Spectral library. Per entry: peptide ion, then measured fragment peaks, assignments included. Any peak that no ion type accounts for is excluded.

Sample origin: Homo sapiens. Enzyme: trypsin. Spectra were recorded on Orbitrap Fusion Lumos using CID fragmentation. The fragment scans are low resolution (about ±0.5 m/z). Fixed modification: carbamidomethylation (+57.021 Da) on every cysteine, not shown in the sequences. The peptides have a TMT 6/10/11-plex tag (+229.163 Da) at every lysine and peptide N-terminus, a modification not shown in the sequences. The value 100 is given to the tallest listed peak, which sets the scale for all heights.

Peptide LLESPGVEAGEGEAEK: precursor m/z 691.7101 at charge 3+
343.30 4 b1
376.34 72 y1
377.29 4 y1 M+1
446.35 2 y6^2+
456.38 6 b2
474.84 8 y7^2+
487.42 8 y2-18
505.45 96 y2
506.47 5 y2 M+1
510.31 8 y8^2+
527.94 13 b8^2+
558.38 9 y3-18
563.50 31 b9^2+
576.42 79 y3
577.52 4 y3 M+1
585.48 34 b3
586.43 3 b3 M+1
591.99 28 b10^2+
647.46 8 b11-18^2+
654.52 5 b4-18
655.57 2 b4-18 M+1
656.47 48 b11^2+
672.52 41 b4
673.70 6 b4 M+1
675.96 9 b12-18^2+
701.54 2 y12^2+
705.47 16 y4
740.53 14 b13-18^2+
744.52 6 y5-18
745.47 2 y5-18 M+1
749.59 69 b13^2+
762.47 41 y5
763.48 4 y5 M+1
776.06 12 b14-18^2+
785.11 100 b14^2+
826.45 12 b6
827.46 2 b6 M+1
840.53 7 b15-18^2+
849.65 52 b15^2+
891.61 5 y6
925.61 40 b7
926.63 5 b7 M+1
930.54 2 y7-18
948.56 11 y7
949.64 2 y7 M+1
1019.61 4 y8
1054.67 33 b8
1055.63 4 b8 M+1
1107.73 3 b9-18
1125.71 25 b9
1126.69 4 b9 M+1
1182.76 6 b10
1311.81 10 b11
1312.81 2 b11 M+1
1368.81 2 b12
How sure: 99%

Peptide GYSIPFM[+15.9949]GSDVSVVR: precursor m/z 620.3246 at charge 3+
274.22 4 y2
373.33 5 y3
460.28 12 y4
521.59 25 b7^2+
559.45 5 y5
593.61 14 b9^2+
596.73 22 y11-18^2+ or y11-17^2+
605.31 35 y11^2+
650.48 100 b4
674.32 9 y6
675.23 4 y6 M+1
761.47 5 y7
784.88 12 b13-18^2+ or b13-17^2+
818.52 22 y8
819.53 14 y8 M+1
894.59 6 b6
965.52 4 y9
How sure: 99%